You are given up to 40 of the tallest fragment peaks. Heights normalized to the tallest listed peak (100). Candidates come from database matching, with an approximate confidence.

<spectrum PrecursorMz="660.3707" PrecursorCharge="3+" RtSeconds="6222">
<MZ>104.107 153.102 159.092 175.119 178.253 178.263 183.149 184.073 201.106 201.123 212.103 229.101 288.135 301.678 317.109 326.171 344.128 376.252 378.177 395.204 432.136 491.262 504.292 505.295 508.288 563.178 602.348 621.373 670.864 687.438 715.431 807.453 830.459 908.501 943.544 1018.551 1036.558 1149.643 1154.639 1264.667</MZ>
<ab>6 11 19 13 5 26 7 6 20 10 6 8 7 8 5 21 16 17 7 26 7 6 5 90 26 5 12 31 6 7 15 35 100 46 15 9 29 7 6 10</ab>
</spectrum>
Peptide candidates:
- [TMTpro]-AEPIDIQTWILGYR 99%
Modified residues: a TMTpro tag on the N-terminus
Chemical formula: C86[13C]7H144N20[15N]2O25
Monoisotopic mass: 1978.0849 Da
Bond coverage: 12 of 13
What each peak is: 830.459 is b5; 505.295 is b2; 908.501 is y7; 807.453 is y6; 621.373 is y5; 1036.558 is y8; 508.288 is y4; 395.204 is y3; 326.171 is int(PID); 159.092 is imm(W); 376.252 is b1; 715.431 is b4; 943.544 is b6; 175.119 is y1; 602.348 is b3; 1264.667 is y10; 1018.551 is y8-H2O; 687.438 is a4; 378.177 is y3-NH3; 288.135 is int(TW); 1149.643 is y9; 1154.639 is b8-H2O; 491.262 is y4-NH3

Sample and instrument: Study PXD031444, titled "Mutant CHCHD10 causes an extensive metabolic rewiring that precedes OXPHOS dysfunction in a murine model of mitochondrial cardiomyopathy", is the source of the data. Origin (species): Mus musculus. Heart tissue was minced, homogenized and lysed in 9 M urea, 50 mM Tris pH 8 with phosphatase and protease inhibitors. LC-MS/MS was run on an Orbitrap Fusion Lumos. The sample: material: heart. Protease used: trypsin. Precursors were fragmented using HCD; instrument: Orbitrap Fusion Lumos.